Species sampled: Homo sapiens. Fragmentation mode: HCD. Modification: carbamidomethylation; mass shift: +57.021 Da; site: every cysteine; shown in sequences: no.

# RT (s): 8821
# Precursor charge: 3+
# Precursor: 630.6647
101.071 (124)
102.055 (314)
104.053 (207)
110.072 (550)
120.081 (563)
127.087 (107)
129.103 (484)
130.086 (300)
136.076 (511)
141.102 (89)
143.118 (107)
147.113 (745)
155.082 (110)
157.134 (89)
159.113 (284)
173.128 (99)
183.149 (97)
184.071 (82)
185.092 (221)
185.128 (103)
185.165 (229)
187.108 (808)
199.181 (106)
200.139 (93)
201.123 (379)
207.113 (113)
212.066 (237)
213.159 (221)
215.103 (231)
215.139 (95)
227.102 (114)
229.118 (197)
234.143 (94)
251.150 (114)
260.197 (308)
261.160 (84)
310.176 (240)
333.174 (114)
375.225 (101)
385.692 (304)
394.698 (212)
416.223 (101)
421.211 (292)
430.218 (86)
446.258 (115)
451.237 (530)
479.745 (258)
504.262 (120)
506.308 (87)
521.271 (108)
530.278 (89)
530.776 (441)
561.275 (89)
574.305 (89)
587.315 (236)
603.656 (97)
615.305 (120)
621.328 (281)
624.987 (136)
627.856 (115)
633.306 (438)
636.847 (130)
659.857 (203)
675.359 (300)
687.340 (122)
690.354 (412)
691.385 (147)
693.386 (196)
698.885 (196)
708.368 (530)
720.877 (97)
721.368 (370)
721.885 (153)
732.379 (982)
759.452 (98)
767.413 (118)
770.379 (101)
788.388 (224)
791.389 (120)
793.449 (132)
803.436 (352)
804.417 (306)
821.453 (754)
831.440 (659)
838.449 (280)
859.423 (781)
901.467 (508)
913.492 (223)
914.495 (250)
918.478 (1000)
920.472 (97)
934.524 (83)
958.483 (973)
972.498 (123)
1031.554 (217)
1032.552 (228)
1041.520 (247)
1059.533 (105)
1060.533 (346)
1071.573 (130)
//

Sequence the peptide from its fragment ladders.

Precursor: m/z 630.6647; charge: 3+; neutral mass: 1888.972 Da.

y-ion ladder, read starting at the C-terminus, from H2O plus a proton (19.018):
y1 147.113: +128.095 = K
y2 260.197: +113.084 = L/I
y3 375.225: +115.028 = D
y4 504.262: +129.037 = E
y5 633.306: +129.044 = E
y6 732.379: +99.073 = V
y7 831.440: +99.061 = V
y8 918.478: +87.038 = S
y9 1031.554: +113.076 = L/I
From the last y ion to the intact peptide (MH+): 858.43 = a stretch that the mass alone does not identify

The b ions, taken from the N-terminus, build up from a proton (1.007):
b2 215.103: +214.096 = tentatively D + V, order unknown
b 687.340: +472.237 = a stretch that the mass alone does not identify
b 788.388: +101.048 = T
b 859.423: +71.035 = A
b 972.498: +113.075 = L/I
b 1059.533: +87.035 = S

Reading, N- to C-terminus: (214.096 Da)(472.237 Da)TALSVVEEDLK (unresolved stretches are given as masses). Leu and Ile weigh the same, so both are written L.

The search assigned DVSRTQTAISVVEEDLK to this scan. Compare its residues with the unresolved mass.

214.096: DV, 214.095 by calculation
472.237: SRTQ, 472.239 by calculation
Its calculated mass is 1888.974 Da, and the precursor gives 1888.972.

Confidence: confident, 99%
Peak annotations: 101.071 [imm. Q] | 102.055 [imm. E] | 129.103 [y1-H2O] | 130.086 [y1-NH3] | 147.113 [y1] | 157.134 [internal-AI-CO] | 173.128 [internal-IS-CO] | 185.128 [internal-AI] | 187.108 [a2] | 201.123 [internal-IS] | 215.103 [b2] | 229.118 [internal-VE] | 260.197 [y2] | 375.225 [y3] | 385.692 [b7-H2O²⁺] | 394.698 [b7²⁺] | 416.223 [y7²⁺] | 421.211 [b8-H2O²⁺] | 430.218 [b8²⁺] | 451.237 [y8-NH3²⁺] | 504.262 [y4] | 521.271 [b10-H2O²⁺] | 530.278 [b10²⁺] | 615.305 [y5-H2O] | 624.987 [p-NH3³⁺] | 633.306 [y5] | 687.340 [b6] | 708.368 [y13-NH3²⁺] | 732.379 [y6] | 770.379 [b7-H2O] | 788.388 [b7] | 831.440 [y7] | 838.449 [y15²⁺] | 859.423 [b8] | 901.467 [y8-NH3] | 918.478 [y8] | 972.498 [b9] | 1031.554 [y9] | 1032.552 [y9 13C] | 1041.520 [b10-H2O] | 1059.533 [b10]